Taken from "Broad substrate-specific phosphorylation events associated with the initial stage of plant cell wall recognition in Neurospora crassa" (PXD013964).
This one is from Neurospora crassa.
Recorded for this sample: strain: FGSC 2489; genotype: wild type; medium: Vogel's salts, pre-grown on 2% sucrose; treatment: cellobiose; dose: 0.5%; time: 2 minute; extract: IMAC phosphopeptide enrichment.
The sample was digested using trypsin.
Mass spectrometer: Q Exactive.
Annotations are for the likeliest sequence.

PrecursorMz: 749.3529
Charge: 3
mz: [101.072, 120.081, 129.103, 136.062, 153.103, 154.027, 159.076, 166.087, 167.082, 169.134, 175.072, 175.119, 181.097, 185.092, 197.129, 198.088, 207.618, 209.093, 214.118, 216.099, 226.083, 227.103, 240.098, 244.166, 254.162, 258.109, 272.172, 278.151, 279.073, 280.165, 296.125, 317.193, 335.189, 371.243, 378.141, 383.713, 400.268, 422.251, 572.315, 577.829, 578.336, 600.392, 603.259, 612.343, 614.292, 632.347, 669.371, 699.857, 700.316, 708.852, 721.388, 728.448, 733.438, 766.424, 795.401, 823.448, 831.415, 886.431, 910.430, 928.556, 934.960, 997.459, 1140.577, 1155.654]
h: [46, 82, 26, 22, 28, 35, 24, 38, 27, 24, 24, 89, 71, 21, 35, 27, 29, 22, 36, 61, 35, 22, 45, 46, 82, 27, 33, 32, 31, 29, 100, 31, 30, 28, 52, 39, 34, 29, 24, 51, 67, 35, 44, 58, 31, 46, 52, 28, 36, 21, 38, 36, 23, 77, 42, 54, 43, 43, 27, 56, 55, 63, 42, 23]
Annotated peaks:
175.12 → y1
572.32 → y5
669.37 → y6
335.19 → y6++
766.42 → y7
383.71 → y7++
823.45 → y8
1140.58 → y11
886.43 → y17++
934.96 → y18++
197.13 → b2
378.14 → b3
700.32 → b6
278.15 → y5-NH3++
280.17 → b3-H3PO4
169.13 → a2
101.07 → imm(Q)
Top candidate: VPT(ph)PPQGPHDGPYGPPPSNVR (0.99)
Modifications: phosphorylation on T3
Molecular formula: C97H145N28O32P
Precursor error: +2.3 ppm
Backbone bonds with an ion: 10 of 20
From protein: Uncharacterized protein (NCU05723, U9WGC6)
Species: Neurospora crassa
Precursor neutral mass: 2245.037 Da
Order taken from the database: V1-P2, P5-Q6, G7-D10, G11-Y13, P17-V20